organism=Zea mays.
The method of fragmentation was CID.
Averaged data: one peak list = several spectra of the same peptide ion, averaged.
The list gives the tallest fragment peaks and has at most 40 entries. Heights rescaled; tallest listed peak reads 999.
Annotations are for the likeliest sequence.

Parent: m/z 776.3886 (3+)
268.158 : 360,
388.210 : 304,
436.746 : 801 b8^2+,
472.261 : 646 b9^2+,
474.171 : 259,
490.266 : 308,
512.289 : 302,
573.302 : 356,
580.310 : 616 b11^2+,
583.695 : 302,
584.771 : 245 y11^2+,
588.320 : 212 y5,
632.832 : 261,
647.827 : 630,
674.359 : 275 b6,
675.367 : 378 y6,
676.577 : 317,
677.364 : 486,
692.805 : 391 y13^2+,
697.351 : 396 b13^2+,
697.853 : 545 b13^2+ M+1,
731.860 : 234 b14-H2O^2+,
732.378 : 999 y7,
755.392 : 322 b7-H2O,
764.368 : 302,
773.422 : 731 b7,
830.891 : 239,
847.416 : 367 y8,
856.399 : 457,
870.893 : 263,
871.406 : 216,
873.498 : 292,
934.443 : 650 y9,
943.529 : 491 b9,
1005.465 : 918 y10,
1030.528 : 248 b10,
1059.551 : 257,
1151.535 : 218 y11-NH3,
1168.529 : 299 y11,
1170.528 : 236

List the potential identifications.
LHPTPQVVASEYASDGSVDINK (secure, 99%)